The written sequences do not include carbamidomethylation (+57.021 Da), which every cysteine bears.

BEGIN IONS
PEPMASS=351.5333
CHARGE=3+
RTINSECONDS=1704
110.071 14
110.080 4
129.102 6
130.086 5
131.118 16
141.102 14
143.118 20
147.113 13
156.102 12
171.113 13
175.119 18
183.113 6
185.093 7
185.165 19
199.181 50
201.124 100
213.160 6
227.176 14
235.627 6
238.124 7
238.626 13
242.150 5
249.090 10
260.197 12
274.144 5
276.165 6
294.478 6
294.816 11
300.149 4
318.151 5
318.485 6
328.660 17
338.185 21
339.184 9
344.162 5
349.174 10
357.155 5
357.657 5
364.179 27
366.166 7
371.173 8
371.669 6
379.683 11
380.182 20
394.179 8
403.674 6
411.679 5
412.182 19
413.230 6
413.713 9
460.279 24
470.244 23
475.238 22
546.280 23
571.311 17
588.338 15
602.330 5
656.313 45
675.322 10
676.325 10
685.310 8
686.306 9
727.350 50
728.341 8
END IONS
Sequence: LLVAGEGHTR
Confidence: confident
Alternative assignments: -
Mods: none; Chemical formula: C45H77N15O14; Matched intensity: 32%; Cleavages seen: 8 of 9; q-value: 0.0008; Precursor neutral mass: 1051.578 Da; Residues the ladder does not order: none
Assignments: 175.119 = y1, 276.165 = y2, 413.230 = y3, 470.244 = y4, 235.627 = y4++, 300.149 = y5++, 656.313 = y6, 328.660 = y6++, 727.350 = y7, 364.179 = y7++, 413.713 = y8++, 227.176 = b2, 199.181 = a2, 110.071 = imm H

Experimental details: Digestion was done with trypsin. The instrument in this experiment was Orbitrap Exploris 480; ions were fragmented by HCD.